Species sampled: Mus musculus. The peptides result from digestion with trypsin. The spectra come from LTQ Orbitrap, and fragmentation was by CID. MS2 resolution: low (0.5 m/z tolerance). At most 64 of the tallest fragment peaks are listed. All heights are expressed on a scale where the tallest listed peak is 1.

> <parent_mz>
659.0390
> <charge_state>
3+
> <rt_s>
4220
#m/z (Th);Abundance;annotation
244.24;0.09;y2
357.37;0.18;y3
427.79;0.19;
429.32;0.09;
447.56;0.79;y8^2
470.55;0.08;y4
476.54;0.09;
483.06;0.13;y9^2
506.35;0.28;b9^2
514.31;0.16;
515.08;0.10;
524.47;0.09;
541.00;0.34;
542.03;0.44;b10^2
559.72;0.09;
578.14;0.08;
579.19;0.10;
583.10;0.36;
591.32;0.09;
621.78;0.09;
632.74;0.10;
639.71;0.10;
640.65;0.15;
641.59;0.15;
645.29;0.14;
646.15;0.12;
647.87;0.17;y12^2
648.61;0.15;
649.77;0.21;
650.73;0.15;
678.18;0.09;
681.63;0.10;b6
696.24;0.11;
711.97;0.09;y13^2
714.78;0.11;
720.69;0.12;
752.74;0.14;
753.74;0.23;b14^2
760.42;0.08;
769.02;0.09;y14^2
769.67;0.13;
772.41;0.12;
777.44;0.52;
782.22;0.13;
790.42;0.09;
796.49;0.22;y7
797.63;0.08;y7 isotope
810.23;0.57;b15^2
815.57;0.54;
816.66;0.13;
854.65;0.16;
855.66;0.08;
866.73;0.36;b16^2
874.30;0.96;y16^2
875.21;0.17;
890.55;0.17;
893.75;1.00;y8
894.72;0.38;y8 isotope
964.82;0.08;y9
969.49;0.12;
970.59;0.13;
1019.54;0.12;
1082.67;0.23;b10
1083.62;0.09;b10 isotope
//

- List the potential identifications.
  DIPLNQGC(cam)LAPVQVIIPK
ID confidence: 99%

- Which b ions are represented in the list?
  b6, b9, b10, b14, b15 and b16.

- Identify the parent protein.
  5-oxoprolinase (Oplah, Q8K010), residues 1046 to 1063.

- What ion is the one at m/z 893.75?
  Ion: y8. m/z: 893.75. Corresponds to the last 8 residues (PVQVIIPK), charge 1+.

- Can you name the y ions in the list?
  y2, y3, y4, y7, y8, y9, y12, y13, y14 and y16.